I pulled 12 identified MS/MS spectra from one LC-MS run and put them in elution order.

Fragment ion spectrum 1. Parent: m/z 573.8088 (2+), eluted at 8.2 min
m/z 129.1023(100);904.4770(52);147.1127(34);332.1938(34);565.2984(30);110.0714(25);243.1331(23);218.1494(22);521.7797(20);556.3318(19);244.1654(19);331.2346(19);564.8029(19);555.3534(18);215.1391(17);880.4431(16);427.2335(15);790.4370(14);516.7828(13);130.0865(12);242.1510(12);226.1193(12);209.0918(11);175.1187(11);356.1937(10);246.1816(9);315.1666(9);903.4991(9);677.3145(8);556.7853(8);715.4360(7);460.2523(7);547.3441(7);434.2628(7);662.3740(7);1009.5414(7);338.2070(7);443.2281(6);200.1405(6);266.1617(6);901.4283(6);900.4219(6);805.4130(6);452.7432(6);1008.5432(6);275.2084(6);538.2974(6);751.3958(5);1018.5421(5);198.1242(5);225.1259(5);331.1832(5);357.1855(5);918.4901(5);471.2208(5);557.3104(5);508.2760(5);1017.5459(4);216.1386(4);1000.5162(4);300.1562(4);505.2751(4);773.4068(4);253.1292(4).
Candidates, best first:
1) NKNQDLSTVK [99%]
Order not fixed by the main ion series: S7-T8
Fragment assignments: 147.1127 = y1 +K, 246.1816 = y2 +V, 434.2628 = y4 +ST, 547.3441 = y5 +L, 662.3740 = y6 +D, 790.4370 = y7 +Q, 904.4770 = y8 +N, 452.7432 = y8(2+), 516.7828 = y9(2+) +K, 357.1855 = b3 +NKN, 901.4283 = b8, 1000.5162 = b9 +V, 129.1023 = y1-H2O, 130.0865 = y1-NH3, 773.4068 = y7-NH3, 508.2760 = y9-NH3(2+), 226.1193 = b2-NH3, 564.8029 = precursor-H2O(2+), 565.2984 = precursor-NH3(2+), 471.2208 = int. NQDL

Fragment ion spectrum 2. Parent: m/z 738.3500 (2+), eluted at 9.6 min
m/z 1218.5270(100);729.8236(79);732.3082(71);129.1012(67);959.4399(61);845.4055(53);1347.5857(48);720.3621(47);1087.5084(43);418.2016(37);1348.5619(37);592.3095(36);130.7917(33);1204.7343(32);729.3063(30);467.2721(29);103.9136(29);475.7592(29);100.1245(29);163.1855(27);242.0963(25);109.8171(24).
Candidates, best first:
1) KEMQNLQADNER [90%]
Order not fixed by the main ion series: E2-M3, L6-D9, N10-R12
Fragment assignments: 418.2016 = y3 +NER, 845.4055 = y7, 959.4399 = y8 +N, 1087.5084 = y9 +Q, 1347.5857 = y11 +EM, 729.8236 = precursor-NH3(2+)

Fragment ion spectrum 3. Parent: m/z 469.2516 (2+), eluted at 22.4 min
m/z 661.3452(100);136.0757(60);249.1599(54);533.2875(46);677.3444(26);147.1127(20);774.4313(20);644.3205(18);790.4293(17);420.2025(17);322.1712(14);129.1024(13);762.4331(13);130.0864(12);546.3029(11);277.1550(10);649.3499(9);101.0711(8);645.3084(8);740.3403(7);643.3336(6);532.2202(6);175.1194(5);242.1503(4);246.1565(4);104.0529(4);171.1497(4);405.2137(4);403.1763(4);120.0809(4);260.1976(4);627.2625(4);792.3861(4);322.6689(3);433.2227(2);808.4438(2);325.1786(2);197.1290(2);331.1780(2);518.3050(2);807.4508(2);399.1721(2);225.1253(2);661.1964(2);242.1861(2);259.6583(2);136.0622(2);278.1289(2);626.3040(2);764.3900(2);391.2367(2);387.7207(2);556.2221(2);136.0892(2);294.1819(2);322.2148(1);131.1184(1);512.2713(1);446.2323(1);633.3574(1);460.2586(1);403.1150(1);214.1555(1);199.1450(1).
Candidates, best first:
1) YLQLC[+71.0371]AR [90%]
Fragment assignments: 175.1194 = y1 +R, 246.1565 = y2 +A, 420.2025 = y3 +C[+71.0371], 533.2875 = y4 +L, 661.3452 = y5 +Q, 331.1780 = y5(2+), 774.4313 = y6 +L, 387.7207 = y6(2+), 277.1550 = b2 +YL, 405.2137 = b3 +Q, 403.1763 = y3-NH3, 644.3205 = y5-NH3, 249.1599 = a2, 214.1555 = int. LQ-CO, 242.1503 = int. LQ, 101.0711 = imm(Q), 136.0757 = imm(Y)
Another precursor seems to contribute: FRELMLK (2+, m/z 468.77): 147.1127 = y1, 260.1976 = y2, 391.2367 = y3, 433.2227 = b3, 546.3029 = b4, 677.3444 = b5, 790.4293 = b6

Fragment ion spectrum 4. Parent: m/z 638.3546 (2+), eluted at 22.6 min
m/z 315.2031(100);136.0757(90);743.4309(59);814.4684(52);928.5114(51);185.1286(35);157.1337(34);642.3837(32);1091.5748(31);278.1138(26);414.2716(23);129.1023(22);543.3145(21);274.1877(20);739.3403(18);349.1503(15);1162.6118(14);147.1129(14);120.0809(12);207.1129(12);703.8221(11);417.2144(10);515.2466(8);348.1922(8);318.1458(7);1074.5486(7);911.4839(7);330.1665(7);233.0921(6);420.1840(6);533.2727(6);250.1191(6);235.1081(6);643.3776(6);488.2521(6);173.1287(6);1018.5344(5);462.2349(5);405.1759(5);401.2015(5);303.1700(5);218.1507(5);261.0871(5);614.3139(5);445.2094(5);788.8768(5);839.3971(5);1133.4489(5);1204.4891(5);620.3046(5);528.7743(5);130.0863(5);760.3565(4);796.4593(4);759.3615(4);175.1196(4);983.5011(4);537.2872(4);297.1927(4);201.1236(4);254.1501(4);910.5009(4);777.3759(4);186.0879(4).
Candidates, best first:
1) LAYNATVEVPAK [99%]
Order not fixed by the main ion series: none
Fragment assignments: 147.1129 = y1 +K, 218.1507 = y2 +A, 315.2031 = y3 +P, 414.2716 = y4 +V, 543.3145 = y5 +E, 642.3837 = y6 +V, 743.4309 = y7 +T, 814.4684 = y8 +A, 928.5114 = y9 +N, 1091.5748 = y10 +Y, 1162.6118 = y11 +A, 185.1286 = b2 +LA, 348.1922 = b3 +Y, 462.2349 = b4 +N, 533.2727 = b5 +A, 129.1023 = y1-H2O, 130.0863 = y1-NH3, 201.1236 = y2-NH3, 297.1927 = y3-H2O, 796.4593 = y8-H2O, 910.5009 = y9-H2O, 911.4839 = y9-NH3, 1074.5486 = y10-NH3, 537.2872 = y10-H2O(2+), 445.2094 = b4-NH3, 157.1337 = a2, 186.0879 = int. NA, 207.1129 = int. AY-CO, 235.1081 = int. AY, 250.1191 = int. YN-CO, 278.1138 = int. YN, 330.1665 = int. TVE, 349.1503 = int. AYN, 401.2015 = int. ATVE, 136.0757 = imm(Y)

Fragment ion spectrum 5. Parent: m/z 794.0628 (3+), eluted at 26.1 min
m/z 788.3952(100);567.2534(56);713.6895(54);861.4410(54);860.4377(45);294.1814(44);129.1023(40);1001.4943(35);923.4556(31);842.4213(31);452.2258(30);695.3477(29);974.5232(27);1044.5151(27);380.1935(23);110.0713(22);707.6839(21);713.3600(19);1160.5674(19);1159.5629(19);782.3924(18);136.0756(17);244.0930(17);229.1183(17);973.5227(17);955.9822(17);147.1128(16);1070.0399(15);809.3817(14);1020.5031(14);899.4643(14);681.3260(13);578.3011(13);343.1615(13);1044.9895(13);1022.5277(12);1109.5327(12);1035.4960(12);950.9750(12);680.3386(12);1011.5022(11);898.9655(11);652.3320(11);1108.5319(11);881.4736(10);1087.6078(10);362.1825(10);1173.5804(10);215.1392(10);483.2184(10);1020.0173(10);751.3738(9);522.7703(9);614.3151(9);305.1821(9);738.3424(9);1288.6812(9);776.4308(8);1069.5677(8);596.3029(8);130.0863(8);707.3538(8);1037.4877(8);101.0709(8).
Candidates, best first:
1) ELHTEQALDAIDYTKKDDFK [99%]
Order not fixed by the main ion series: E1-H3, T4-Q6, L8-D9, T14-K15, K16-D18
Fragment assignments: 147.1128 = y1 +K, 294.1814 = y2 +F, 652.3320 = y5 +KDD, 881.4736 = y7 +TK, 522.7703 = y8(2+) +Y, 1159.5629 = y9 +D, 380.1935 = b3 +ELH, 738.3424 = b6 +TEQ, 809.3817 = b7 +A, 1037.4877 = b9 +LD, 1108.5319 = b10 +A, 129.1023 = y1-H2O, 130.0863 = y1-NH3, 362.1825 = b3-H2O, 1035.4960 = b18-NH3(2+), 215.1392 = a2, 101.0709 = imm(Q), 110.0713 = imm(H), 136.0756 = imm(Y), 1109.5327 = b10 isotope, 1160.5674 = y9 isotope

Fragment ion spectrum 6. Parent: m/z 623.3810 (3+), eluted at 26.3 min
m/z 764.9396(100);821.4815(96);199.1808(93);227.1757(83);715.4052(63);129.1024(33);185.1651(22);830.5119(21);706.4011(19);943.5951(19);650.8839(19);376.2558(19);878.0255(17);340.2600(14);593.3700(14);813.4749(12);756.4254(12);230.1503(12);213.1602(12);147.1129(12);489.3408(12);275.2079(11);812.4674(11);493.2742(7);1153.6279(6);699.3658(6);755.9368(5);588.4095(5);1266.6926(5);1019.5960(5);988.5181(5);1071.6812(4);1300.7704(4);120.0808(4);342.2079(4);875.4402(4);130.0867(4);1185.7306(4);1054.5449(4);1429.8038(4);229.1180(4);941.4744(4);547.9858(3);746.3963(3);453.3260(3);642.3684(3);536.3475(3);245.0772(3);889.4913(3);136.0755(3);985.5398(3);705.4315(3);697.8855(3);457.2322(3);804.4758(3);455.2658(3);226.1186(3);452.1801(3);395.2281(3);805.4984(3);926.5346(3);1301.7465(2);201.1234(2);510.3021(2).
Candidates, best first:
1) LLIVEDNKINQVITKK [99%]
Order not fixed by the main ion series: N10-Q11
Fragment assignments: 147.1129 = y1 +K, 275.2079 = y2 +K, 376.2558 = y3 +T, 489.3408 = y4 +I, 588.4095 = y5 +V, 830.5119 = y7 +NQ, 943.5951 = y8 +I, 1071.6812 = y9 +K, 536.3475 = y9(2+), 1185.7306 = y10 +N, 593.3700 = y10(2+), 1300.7704 = y11 +D, 650.8839 = y11(2+), 1429.8038 = y12 +E, 715.4052 = y12(2+), 764.9396 = y13(2+) +V, 821.4815 = y14(2+) +I, 878.0255 = y15(2+) +L, 227.1757 = b2 +LL, 340.2600 = b3 +I, 129.1024 = y1-H2O, 130.0867 = y1-NH3, 642.3684 = y11-NH3(2+), 706.4011 = y12-H2O(2+), 755.9368 = y13-H2O(2+), 756.4254 = y13-NH3(2+), 199.1808 = a2, 185.1651 = int. IV-CO, 201.1234 = int. VE-CO, 213.1602 = int. IV, 229.1180 = int. VE, 230.1503 = int. TK, 245.0772 = int. ED, 457.2322 = int. IVED

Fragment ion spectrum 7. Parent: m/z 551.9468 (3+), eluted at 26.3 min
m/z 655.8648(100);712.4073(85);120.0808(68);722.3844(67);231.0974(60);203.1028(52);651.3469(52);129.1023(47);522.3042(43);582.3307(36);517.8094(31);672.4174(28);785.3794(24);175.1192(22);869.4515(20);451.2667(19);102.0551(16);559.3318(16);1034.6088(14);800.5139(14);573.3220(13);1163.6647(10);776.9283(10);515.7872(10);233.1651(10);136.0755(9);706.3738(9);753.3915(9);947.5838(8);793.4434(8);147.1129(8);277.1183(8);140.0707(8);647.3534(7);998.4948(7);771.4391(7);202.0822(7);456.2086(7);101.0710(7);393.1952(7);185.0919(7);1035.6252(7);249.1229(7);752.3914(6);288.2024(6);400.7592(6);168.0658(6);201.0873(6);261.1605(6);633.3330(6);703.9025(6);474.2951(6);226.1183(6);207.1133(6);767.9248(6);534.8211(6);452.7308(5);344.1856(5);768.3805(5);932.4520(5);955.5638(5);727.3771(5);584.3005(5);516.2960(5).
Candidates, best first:
1) SNKPTQEFAEAYLR [99%]
Order not fixed by the main ion series: S1-N2, K3-Q6
Fragment assignments: 175.1192 = y1 +R, 288.2024 = y2 +L, 451.2667 = y3 +Y, 522.3042 = y4 +A, 651.3469 = y5 +E, 722.3844 = y6 +A, 869.4515 = y7 +F, 998.4948 = y8 +E, 202.0822 = b2 +SN, 785.3794 = b7, 393.1952 = b7(2+), 932.4520 = b8 +F, 633.3330 = y5-H2O, 456.2086 = int. PTQE, 101.0710 = imm(Q), 102.0551 = imm(E), 120.0808 = imm(F), 136.0755 = imm(Y)

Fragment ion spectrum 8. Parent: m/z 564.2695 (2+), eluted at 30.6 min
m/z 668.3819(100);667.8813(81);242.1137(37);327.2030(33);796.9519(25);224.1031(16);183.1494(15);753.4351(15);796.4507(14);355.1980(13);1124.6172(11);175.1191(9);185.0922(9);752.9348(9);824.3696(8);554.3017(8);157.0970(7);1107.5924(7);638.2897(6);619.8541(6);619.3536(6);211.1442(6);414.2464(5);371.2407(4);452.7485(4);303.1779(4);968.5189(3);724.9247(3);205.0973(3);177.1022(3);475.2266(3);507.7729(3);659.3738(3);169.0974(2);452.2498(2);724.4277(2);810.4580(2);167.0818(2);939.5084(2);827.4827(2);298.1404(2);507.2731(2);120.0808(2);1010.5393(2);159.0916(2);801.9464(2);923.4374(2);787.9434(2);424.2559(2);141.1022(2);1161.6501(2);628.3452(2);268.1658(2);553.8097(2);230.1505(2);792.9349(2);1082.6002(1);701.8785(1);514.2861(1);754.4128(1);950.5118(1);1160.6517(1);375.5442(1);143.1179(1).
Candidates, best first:
1) GFVWYGDQR [90%]
Order not fixed by the main ion series: G1-F2, G6-D7
Fragment assignments: 175.1191 = y1 +R, 303.1779 = y2 +Q, 475.2266 = y4 +GD, 638.2897 = y5 +Y, 824.3696 = y6 +W, 923.4374 = y7 +V, 205.0973 = b2 +GF, 177.1022 = a2, 120.0808 = imm(F), 159.0916 = imm(W)

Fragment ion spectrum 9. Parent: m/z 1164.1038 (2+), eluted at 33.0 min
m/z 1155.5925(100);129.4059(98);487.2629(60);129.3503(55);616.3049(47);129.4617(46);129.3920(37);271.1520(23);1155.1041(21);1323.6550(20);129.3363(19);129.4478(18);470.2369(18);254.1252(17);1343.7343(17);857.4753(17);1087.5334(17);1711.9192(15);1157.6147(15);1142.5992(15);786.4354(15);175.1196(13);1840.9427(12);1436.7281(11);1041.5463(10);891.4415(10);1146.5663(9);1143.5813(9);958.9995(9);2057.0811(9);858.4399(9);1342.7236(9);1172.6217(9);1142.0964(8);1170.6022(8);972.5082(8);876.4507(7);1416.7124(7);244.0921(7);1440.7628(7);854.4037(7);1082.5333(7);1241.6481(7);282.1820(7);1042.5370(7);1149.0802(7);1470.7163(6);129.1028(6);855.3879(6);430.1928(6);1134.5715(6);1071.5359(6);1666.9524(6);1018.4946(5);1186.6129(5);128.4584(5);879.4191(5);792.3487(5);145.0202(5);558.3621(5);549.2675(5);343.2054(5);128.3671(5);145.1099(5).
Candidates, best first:
1) NRPAIVFNEESLVLEEPNTR [90%]
Order not fixed by the main ion series: N1-R2, P3-E9, S11-V13, L14-E15, P17-T19
Fragment assignments: 175.1196 = y1 +R, 487.2629 = y4 +PNT, 616.3049 = y5 +E, 858.4399 = y7 +LE, 1157.6147 = y10 +SLV, 2057.0811 = y18, 271.1520 = b2 +NR, 1041.5463 = b9, 1170.6022 = b10 +E, 1711.9192 = b15, 1840.9427 = b16 +E, 470.2369 = y4-NH3, 254.1252 = b2-NH3, 1142.5992 = a10, 1155.1041 = precursor-H2O(2+), 1155.5925 = precursor-NH3(2+), 282.1820 = int. PAI

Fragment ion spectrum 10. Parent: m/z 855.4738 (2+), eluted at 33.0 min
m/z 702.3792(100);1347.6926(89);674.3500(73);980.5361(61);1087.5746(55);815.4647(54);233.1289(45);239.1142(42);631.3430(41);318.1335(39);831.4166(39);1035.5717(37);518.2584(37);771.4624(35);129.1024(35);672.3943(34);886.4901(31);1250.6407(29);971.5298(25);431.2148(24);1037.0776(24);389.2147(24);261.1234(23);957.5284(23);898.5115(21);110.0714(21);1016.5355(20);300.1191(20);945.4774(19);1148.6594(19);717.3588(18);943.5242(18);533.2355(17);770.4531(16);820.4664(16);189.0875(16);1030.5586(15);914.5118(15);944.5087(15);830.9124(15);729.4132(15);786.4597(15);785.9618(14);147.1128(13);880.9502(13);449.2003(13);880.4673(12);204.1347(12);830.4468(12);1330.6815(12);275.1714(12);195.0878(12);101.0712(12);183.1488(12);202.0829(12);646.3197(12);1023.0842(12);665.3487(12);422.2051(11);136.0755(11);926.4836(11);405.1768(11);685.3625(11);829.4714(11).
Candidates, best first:
1) SVDFILHQAALGSVPR [90%]
Order not fixed by the main ion series: S1-F4, A9-R16
Fragment assignments: 770.4531 = y8, 898.5115 = y9 +Q, 1035.5717 = y10 +H, 1148.6594 = y11 +L, 449.2003 = b4, 101.0712 = imm(Q), 110.0714 = imm(H)

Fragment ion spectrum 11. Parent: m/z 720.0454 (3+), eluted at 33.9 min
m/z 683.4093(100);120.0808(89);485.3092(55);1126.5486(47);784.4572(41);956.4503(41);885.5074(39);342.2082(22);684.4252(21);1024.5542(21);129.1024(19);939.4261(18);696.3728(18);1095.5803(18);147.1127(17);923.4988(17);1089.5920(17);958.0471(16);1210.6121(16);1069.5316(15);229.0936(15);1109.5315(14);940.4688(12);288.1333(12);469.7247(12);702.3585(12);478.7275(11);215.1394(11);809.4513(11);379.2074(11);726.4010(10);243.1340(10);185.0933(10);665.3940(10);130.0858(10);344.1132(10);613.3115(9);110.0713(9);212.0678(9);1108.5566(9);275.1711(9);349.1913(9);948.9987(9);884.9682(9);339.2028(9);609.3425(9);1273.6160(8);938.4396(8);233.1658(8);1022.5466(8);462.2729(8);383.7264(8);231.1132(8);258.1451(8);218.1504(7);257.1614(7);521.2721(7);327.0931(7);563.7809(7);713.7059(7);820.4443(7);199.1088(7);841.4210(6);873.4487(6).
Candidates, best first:
1) QLHYAIDDLGFTTPTPIQK [99%]
Order not fixed by the main ion series: Q1-H3, Y4-A5, P14-T15, P16-I17
Fragment assignments: 147.1127 = y1 +K, 275.1711 = y2 +Q, 485.3092 = y4 +PI, 683.4093 = y6 +PT, 342.2082 = y6(2+), 784.4572 = y7 +T, 885.5074 = y8 +T, 1089.5920 = y10 +GF, 379.2074 = b3 +QLH, 613.3115 = b5 +YA, 726.4010 = b6 +I, 841.4210 = b7 +D, 956.4503 = b8 +D, 478.7275 = b8(2+), 1069.5316 = b9 +L, 1126.5486 = b10 +G, 563.7809 = b10(2+), 1273.6160 = b11 +F, 129.1024 = y1-H2O, 130.0858 = y1-NH3, 257.1614 = y2-H2O, 258.1451 = y2-NH3, 665.3940 = y6-H2O, 383.7264 = y7-H2O(2+), 938.4396 = b8-H2O, 939.4261 = b8-NH3, 469.7247 = b8-H2O(2+), 1109.5315 = b10-NH3, 199.1088 = int. TP, 339.2028 = int. PIQ, 110.0713 = imm(H), 120.0808 = imm(F)

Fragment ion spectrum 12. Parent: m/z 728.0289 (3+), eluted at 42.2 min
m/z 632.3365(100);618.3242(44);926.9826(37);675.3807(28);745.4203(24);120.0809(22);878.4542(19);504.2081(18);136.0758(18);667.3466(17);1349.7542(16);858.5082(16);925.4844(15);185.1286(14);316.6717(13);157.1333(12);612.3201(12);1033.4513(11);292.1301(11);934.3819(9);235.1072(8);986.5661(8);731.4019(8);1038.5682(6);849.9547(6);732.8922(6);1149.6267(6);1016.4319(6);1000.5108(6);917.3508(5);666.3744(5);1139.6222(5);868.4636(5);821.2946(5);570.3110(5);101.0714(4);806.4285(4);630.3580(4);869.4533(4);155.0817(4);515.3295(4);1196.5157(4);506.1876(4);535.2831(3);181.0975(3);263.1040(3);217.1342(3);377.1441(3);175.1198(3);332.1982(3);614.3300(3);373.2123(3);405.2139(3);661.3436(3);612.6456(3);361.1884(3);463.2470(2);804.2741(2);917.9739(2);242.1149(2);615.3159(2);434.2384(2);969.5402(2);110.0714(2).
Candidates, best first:
1) DFNEEGELVYQIIPTTTGR [99%]
Order not fixed by the main ion series: D1-F2, E5-E7, T16-G18
Fragment assignments: 175.1198 = y1 +R, 434.2384 = y4 +TTG, 535.2831 = y5 +T, 632.3365 = y6 +P, 316.6717 = y6(2+), 745.4203 = y7 +I, 373.2123 = y7(2+), 858.5082 = y8 +I, 986.5661 = y9 +Q, 1149.6267 = y10 +Y, 263.1040 = b2 +DF, 377.1441 = b3 +N, 506.1876 = b4 +E, 821.2946 = b7 +EGE, 934.3819 = b8 +L, 1033.4513 = b9 +V, 1196.5157 = b10 +Y, 614.3300 = y6-H2O, 615.3159 = y6-NH3, 969.5402 = y9-NH3, 804.2741 = b7-NH3, 917.3508 = b8-NH3, 1016.4319 = b9-NH3, 235.1072 = a2, 292.1301 = int. YQ, 405.2139 = int. YQI, 101.0714 = imm(Q), 120.0809 = imm(F), 136.0758 = imm(Y)
Another precursor seems to contribute: AIFPGSFDPLTLGHTDIINR (3+, m/z 728.72): 185.1286 = b2, 332.1982 = b3, 515.3295 = y4, 630.3580 = y5, 731.4019 = y6, 868.4636 = y7, 925.4844 = y8, 1038.5682 = y9, 1139.6222 = y10, 1349.7542 = y12

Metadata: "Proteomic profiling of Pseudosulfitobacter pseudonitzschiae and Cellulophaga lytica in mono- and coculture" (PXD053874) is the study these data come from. Organisms in this study: Cellulophaga lytica and Pseudosulfitobacter pseudonitzschiae. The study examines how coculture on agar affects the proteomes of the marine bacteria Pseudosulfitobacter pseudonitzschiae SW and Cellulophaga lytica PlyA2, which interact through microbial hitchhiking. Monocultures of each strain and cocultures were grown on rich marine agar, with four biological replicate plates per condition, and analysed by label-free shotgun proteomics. Conditions of this sample: material: cells from agar colonies; medium: RMAR agar (1.2% agar). Proteolysis: trypsin. Fragment spectra were generated by HCD and measured on Orbitrap Exploris 480.